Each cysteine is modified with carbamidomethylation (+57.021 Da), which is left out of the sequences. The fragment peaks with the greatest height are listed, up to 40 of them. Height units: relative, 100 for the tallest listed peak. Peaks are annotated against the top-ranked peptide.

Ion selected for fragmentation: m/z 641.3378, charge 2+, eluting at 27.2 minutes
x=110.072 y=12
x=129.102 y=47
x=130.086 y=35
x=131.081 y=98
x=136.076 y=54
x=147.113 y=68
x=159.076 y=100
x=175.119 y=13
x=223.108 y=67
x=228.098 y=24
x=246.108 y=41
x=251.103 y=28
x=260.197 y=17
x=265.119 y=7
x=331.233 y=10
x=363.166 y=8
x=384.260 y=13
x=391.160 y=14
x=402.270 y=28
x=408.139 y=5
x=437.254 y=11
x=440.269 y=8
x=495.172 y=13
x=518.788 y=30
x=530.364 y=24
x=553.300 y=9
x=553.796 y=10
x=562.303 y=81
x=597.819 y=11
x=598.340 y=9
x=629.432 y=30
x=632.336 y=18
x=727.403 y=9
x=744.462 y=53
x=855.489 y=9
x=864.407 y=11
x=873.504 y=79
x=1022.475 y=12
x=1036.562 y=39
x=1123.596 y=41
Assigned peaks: 129.102 -> y1-H2O | 130.086 -> y1-NH3 | 131.081 -> a2 | 136.076 -> imm. Y | 147.113 -> y1 | 159.076 -> b2 | 223.108 -> SY-CO internal | 228.098 -> b3-H2O | 246.108 -> b3 | 251.103 -> SY internal | 260.197 -> y2 | 331.233 -> y3 | 384.260 -> y4-H2O | 391.160 -> b4-H2O | 402.270 -> y4 | 408.139 -> YED internal | 437.254 -> y8(2+) | 495.172 -> SYED internal | 518.788 -> y9(2+) | 530.364 -> y5 | 553.300 -> y10-H2O(2+) | 553.796 -> y10-NH3(2+) | 562.303 -> y10(2+) | 597.819 -> y11(2+) | 629.432 -> y6 | 632.336 -> prec-H2O(2+) | 744.462 -> y7 | 855.489 -> y8-H2O | 873.504 -> y8 | 1022.475 -> b10 | 1036.562 -> y9 | 1123.596 -> y10
Peptide: SASYEDVKAAIK
ID confidence: near certain, 99%
Mods: none
Calculated mass: 1280.6612 Da
Matched intensity: 93%
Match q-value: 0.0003
Order taken from the database: none

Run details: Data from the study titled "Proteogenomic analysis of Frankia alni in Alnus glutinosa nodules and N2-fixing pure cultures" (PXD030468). Conditions of this sample: organism: Frankia alni; strain: ACN14a. Proteins were subjected to digestion with trypsin. Measurements were performed with Q Exactive HF as the instrument.